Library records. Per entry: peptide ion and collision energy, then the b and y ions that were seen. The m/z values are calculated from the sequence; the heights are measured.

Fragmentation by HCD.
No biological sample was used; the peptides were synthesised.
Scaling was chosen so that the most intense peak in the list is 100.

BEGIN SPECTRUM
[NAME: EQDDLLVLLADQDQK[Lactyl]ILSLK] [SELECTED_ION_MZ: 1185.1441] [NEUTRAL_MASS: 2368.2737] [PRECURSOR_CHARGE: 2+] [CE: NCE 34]
   mass/charge      Abundance          label
       147.113             88             y1
       258.108             22             b2
       260.197             26             y2
       347.229             51             y3
       460.313             59             y4
       488.162             17             b4
       573.397             40             y5
       601.246             54             b5
       714.330             23             b6
       773.513             24             y6
       901.572             21             y7
       926.483             19             b8
       955.491             18          b16++
      1144.657             27             y9
      1225.631             74            b11
      1259.684             57            y10
      1330.721            100            y11
      1443.805             63            y12
      1556.889             62            y13
      1655.958             29            y14
END SPECTRUM

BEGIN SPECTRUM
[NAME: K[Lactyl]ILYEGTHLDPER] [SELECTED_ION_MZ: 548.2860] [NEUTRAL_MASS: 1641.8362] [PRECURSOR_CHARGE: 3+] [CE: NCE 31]
   mass/charge      Abundance          label
       175.119             29             y1
       304.162              7             y2
       314.207             20             b2
       383.696             12           y6++
       401.214             72             y3
       427.292              7             b3
       434.220              5           y7++
       462.730             14           y8++
       507.766              1           b8++
       516.241             28             y4
       527.252             16           y9++
       608.783             32          y10++
       629.325             11             y5
       665.325             65          y11++
       719.397              1             b5
       721.867              6          y12++
       766.384             11             y6
       776.419            100             b6
       867.432              5             y7
       924.453             10             y8
      1014.525              1             b8
      1053.496              4             y9
      1216.559              1            y10
END SPECTRUM

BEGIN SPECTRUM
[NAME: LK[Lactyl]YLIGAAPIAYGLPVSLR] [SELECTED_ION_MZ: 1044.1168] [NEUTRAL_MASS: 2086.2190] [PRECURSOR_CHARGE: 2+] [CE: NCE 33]
   mass/charge      Abundance          label
       175.119             15             y1
       288.203              5             y2
       314.207             70             b2
       375.235              3             y3
       477.271             67             b3
       571.356             19             y5
       590.355             16             b4
       684.440              3             y6
       741.462              9             y7
       904.525              7             y8
       975.562             10             y9
      1185.699            100            y11
      1256.736             40            y12
      1327.773             18            y13
      1384.795             96            y14
      1497.879             32            y15
      1610.963              9            y16
      1774.026             13            y17
END SPECTRUM